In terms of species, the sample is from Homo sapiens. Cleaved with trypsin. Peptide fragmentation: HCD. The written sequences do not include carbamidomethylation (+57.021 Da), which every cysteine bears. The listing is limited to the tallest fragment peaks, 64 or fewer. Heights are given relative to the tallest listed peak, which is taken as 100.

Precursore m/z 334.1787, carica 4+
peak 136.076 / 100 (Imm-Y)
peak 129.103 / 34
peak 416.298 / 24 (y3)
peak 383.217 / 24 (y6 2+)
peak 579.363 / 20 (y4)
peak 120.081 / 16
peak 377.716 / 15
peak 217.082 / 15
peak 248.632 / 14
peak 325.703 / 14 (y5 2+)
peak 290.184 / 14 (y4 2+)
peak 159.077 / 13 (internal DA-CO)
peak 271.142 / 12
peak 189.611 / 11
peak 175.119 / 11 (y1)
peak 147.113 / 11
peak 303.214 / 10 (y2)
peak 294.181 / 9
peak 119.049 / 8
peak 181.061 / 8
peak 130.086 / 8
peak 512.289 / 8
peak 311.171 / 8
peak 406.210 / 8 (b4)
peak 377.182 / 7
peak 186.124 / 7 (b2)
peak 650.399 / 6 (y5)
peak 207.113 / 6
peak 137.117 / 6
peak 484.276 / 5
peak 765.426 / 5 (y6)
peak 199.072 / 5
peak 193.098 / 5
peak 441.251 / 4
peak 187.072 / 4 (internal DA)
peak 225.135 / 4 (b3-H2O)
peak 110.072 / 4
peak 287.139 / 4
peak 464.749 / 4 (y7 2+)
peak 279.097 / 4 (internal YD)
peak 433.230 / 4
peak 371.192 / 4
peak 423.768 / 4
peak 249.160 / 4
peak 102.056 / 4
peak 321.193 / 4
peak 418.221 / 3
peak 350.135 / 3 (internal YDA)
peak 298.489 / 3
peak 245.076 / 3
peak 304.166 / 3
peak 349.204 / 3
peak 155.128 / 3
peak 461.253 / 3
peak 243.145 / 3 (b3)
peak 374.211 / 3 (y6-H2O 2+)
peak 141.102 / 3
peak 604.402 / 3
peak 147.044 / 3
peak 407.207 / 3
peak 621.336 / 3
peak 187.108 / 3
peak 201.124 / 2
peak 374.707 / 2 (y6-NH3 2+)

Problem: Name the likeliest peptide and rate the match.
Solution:
#1 GKGYYDAYLKR (99%)

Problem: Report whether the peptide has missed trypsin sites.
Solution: Cleavage did not occur after K2 and K10; the total is 2.

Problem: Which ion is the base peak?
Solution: It is Imm-Y at m/z 136.076: the immonium ion of tyrosine.